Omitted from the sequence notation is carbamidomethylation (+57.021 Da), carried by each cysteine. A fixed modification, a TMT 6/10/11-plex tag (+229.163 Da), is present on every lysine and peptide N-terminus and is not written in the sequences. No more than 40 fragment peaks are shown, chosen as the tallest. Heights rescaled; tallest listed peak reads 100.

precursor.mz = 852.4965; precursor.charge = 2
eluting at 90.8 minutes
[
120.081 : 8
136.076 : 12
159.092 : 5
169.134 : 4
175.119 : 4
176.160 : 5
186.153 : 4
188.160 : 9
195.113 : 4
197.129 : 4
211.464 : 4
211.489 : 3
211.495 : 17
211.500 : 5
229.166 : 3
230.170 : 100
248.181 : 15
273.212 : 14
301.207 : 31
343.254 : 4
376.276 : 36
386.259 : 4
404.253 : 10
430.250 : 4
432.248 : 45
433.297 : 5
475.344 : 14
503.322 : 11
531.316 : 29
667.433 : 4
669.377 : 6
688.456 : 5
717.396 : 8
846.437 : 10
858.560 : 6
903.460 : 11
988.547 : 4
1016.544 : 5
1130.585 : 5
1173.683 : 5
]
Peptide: AMVWEGLNVVK, 0.99
PTMs: only the fixed ones; Molecular formula: C73[13C]8H132N16[15N]2O19S; Share of listed intensity explained: 73%; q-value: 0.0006
Matched peaks: 230.170 -> whole tag | 432.248 -> b2+ | 376.276 -> y1+ | 301.207 -> b1+ | 531.316 -> b3+ | 475.344 -> y2+ | 273.212 -> a1+ | 903.460 -> b6+ | 503.322 -> a3+ | 404.253 -> a2+ | 846.437 -> b5+ | 717.396 -> b4+ | 858.560 -> y6+ | 1173.683 -> y8+ | 1130.585 -> b8+ | 159.092 -> immonium W | 1016.544 -> b7+ | 688.456 -> y4+ | 988.547 -> a7+

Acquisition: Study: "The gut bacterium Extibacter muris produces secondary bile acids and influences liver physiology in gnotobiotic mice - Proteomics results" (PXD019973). Taxonomy: Mus musculus. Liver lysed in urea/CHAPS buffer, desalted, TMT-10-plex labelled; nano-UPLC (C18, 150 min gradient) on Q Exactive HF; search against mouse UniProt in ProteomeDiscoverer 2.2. Digested with trypsin. Spectra were acquired on Q Exactive HF.